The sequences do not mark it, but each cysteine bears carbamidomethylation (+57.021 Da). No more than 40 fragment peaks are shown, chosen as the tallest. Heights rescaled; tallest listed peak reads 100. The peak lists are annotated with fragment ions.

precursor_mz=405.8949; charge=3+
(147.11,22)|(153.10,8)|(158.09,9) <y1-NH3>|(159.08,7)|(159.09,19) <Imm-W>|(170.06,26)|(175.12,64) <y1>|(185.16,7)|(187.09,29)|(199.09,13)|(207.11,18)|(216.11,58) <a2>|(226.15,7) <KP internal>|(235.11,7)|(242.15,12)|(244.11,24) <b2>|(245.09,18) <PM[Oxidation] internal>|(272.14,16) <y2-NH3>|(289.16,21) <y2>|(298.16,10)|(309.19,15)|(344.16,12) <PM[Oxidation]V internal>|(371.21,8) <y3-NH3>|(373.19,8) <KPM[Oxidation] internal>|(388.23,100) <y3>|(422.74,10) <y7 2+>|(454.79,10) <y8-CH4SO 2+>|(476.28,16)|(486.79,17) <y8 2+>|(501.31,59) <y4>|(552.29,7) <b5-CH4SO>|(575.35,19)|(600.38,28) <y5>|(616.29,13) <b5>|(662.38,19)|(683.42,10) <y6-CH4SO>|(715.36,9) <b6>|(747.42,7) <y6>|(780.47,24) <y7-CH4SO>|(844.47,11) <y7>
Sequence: GWKPM[Oxidation]VIVNR, 99%
PTMs: oxidation on M5
Molecular formula: C55H90N16O13S
Monoisotopic mass: 1214.6594 Da
Precursor mass error: +2.9 ppm
Matched intensity: 71%
Bond coverage: 8 of 9
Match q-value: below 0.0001
Precursor neutral mass: 1214.663 Da

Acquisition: This sample is of Rattus norvegicus origin. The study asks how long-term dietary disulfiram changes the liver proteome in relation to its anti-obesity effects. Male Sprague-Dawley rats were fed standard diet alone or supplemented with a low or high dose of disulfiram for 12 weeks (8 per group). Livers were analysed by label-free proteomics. Sample details: strain: Sprague-Dawley; material: liver; treatment: disulfiram; dose: 100 mg/kg body weight; medium: standard diet; time: 12 weeks. The peptides result from digestion with trypsin. Instrument: Q Exactive (fragmentation by HCD).